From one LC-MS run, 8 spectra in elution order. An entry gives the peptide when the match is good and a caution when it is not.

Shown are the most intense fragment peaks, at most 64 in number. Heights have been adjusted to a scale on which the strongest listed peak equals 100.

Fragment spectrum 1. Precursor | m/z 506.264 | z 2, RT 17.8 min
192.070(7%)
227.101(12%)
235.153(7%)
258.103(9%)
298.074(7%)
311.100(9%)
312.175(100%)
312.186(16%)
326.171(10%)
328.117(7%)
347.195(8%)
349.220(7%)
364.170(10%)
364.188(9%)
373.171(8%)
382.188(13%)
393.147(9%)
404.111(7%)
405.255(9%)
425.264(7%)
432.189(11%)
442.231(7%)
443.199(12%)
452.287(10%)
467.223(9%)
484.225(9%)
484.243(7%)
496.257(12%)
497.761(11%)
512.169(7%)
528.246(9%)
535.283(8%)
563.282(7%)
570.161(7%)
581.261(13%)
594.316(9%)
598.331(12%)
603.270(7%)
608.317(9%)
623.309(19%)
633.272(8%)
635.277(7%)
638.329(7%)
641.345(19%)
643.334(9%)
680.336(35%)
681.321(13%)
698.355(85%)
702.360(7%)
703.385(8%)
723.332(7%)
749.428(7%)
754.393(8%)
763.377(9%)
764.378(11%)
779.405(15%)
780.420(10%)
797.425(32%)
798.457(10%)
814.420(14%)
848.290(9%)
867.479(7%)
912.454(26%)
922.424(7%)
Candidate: VDVGLTDHR
Match probability: 99%
Elemental formula: C42H70N14O15
What each peak is: 312.175: y2; 528.246: y4; 641.345: y5; 698.355: y6; 797.425: y7; 912.454: y8; 680.336: y6-H2O; 681.321: y6-NH3; 779.405: y7-H2O; 497.761: prec-NH3^2+; 467.223: internal LTDH

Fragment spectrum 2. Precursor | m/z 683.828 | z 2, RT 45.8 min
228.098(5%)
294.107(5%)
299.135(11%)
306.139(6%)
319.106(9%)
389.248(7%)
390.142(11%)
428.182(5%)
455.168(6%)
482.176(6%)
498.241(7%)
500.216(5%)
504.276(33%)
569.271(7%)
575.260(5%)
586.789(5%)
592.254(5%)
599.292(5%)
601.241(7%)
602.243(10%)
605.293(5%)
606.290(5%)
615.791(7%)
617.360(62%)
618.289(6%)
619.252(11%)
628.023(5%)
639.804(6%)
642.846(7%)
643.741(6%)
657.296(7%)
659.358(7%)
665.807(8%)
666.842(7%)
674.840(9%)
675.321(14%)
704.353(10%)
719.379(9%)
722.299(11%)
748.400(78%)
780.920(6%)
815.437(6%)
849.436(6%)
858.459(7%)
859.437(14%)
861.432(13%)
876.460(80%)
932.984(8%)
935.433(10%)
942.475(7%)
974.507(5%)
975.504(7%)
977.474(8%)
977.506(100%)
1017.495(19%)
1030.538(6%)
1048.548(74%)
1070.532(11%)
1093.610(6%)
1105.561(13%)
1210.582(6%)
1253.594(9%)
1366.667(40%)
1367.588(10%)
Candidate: TGC(cam)ATQMIDLTR
Match probability: 50%
Not ruled out: TGC(cam)ATQMLDLTR [50%]
I/L variants: identical fragment masses.
What each peak is under the best match: 389.248: y3; 504.276: y4; 617.360: y5; 748.400: y6; 876.460: y7; 977.506: y8; 1048.548: y9; 319.106: b3; 390.142: b4; 619.252: b6; 859.437: y7-NH3; 1030.538: y9-H2O; 601.241: b6-H2O

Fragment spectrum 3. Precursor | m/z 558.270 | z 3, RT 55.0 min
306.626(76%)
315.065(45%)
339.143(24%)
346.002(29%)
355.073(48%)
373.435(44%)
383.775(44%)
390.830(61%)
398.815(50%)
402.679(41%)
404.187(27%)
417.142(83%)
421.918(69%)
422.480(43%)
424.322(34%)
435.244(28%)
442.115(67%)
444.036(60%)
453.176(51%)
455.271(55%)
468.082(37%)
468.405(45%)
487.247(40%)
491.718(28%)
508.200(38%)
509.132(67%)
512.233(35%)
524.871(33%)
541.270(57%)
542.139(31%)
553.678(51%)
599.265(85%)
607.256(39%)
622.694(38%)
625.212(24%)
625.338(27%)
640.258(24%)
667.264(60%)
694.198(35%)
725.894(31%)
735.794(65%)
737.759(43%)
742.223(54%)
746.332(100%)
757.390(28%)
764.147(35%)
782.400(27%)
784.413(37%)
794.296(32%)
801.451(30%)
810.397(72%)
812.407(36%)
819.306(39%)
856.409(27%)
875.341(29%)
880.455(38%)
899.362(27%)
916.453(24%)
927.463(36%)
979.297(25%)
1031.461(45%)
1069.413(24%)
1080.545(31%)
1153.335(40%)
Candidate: ELDKGVDAVFSYSDK
Match probability: 90%
Elemental formula: C74H113N17O27
What each peak is: 512.233: y4; 599.265: y5; 746.332: y6; 1031.461: y9; 810.397: b8-H2O

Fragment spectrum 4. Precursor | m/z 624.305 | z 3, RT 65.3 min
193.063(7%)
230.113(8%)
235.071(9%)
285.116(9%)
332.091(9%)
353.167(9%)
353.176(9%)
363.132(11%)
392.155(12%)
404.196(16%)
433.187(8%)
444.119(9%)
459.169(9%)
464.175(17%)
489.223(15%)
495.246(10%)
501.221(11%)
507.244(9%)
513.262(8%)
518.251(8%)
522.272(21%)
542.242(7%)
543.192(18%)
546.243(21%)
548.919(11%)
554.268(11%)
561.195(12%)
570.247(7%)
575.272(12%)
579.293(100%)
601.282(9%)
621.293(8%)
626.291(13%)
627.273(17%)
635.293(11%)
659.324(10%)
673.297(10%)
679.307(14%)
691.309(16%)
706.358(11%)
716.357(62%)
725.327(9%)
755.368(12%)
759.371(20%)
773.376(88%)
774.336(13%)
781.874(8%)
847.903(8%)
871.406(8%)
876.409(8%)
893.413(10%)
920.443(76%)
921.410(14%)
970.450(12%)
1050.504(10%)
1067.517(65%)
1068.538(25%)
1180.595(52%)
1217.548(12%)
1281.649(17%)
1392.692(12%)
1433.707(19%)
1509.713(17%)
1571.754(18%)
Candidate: INSM(ox)QTIFFGHGPMFK
Match probability: 99%
Elemental formula: C86H127N21O22S2
What each peak is: 522.272: y4; 579.293: y5; 716.357: y6; 773.376: y7; 920.443: y8; 1067.517: y9; 1180.595: y10; 1281.649: y11; 691.309: b6; 1050.504: y9-NH3; 1392.692: y12-NH3; 673.297: b6-H2O; 230.113: internal QT; 363.132: internal SM(ox)Q; 433.187: internal GPMF; 489.223: internal FFGH

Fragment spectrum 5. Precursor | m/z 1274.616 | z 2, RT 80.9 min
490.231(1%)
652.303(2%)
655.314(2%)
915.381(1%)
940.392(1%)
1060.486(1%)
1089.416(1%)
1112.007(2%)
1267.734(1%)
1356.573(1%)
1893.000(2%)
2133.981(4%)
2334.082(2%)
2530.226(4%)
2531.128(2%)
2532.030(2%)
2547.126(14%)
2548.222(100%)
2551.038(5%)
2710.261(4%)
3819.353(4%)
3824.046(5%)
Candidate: TLLSPEGVTSLLNAPDGC(cam)AEQTM(ox)K
Match probability: 60%
Not ruled out: none of these [40%]
What each peak is: 652.303: y5; 940.392: y8; 2133.981: y20; 2334.082: y22; 2548.222: prec

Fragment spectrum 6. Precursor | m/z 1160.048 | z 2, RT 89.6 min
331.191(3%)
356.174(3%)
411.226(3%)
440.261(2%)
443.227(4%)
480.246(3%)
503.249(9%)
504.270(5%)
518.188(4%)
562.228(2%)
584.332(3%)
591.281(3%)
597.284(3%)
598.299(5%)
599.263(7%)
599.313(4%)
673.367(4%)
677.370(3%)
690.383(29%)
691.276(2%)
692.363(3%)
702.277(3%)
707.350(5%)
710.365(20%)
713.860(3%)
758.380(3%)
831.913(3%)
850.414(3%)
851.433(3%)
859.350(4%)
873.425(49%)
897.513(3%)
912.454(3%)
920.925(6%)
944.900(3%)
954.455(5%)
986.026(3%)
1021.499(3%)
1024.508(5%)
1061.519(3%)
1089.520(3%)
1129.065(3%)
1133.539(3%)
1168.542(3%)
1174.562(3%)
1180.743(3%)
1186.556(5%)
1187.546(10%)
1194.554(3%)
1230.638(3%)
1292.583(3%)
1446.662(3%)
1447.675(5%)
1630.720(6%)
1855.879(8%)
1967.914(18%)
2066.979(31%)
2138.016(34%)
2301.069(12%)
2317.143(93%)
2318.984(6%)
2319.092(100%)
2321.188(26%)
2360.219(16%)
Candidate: SVHC(cam)LLYPDTPWC(cam)PLQVAY
Match probability: 99%
Elemental formula: C107H155N25O29S2
What each peak is: 480.246: y4; 690.383: y6; 850.414: y7; 1133.539: y9; 1446.662: y12; 597.284: b5; 710.365: b6; 873.425: b7; 1186.556: b10; 1967.914: b16; 2066.979: b17; 2138.016: b18; 1168.542: b10-H2O; 2319.092: prec

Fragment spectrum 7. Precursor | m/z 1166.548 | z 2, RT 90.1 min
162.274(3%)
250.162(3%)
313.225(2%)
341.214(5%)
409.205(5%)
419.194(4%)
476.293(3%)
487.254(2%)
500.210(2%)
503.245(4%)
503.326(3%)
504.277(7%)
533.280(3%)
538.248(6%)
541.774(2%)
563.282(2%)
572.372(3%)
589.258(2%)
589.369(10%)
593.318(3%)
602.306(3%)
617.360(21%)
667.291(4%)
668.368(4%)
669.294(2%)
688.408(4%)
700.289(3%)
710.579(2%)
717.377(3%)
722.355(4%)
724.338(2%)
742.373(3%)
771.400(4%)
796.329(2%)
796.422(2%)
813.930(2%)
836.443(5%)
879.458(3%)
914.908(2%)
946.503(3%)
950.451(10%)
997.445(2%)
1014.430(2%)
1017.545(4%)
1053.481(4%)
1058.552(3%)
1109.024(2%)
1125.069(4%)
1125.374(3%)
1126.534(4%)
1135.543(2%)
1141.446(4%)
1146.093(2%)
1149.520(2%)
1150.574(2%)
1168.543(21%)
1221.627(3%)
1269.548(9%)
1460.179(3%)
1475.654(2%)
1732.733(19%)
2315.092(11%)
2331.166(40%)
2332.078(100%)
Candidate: LNIYIAM(ox)DISDSIAEEEFDK
Match probability: 99%
Elemental formula: C102H158N22O38S
What each peak is: 409.205: y3; 538.248: y4; 667.291: y5; 796.329: y6; 1269.548: y11; 914.908: y16^2+; 341.214: b3; 504.277: b4; 617.360: b5; 688.408: b6; 950.451: b8; 1150.574: b10; 487.254: b4-NH3; 313.225: a3; 589.369: a5; 2332.078: prec

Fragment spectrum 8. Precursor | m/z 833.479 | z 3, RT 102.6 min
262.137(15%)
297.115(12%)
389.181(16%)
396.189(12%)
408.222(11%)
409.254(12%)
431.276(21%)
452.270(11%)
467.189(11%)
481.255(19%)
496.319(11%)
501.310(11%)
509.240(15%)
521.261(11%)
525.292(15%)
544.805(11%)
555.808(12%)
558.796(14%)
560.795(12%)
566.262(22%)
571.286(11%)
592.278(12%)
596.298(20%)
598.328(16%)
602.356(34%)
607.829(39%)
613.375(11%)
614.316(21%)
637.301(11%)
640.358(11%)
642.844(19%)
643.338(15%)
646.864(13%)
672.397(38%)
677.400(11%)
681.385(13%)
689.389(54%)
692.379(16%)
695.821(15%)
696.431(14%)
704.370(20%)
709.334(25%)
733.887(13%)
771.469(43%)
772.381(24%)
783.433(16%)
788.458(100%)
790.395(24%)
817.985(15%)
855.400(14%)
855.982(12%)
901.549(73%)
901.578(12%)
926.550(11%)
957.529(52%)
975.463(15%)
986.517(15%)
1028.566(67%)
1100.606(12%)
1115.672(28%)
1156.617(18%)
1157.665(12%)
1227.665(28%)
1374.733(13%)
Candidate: SLSGTSVASPVVAGAVTLLVSTVLNR
Match probability: 90%
Elemental formula: C109H192N30O36
What each peak is: 501.310: y4; 602.356: y5; 689.389: y6; 788.458: y7; 901.549: y8; 1115.672: y10; 790.395: b9; 986.517: b11; 1156.617: b13; 614.316: b7-H2O; 772.381: b9-H2O

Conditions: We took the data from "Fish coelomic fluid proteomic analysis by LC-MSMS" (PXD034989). Digestion of the proteins employed trypsin. The instrument used was timsTOF Pro.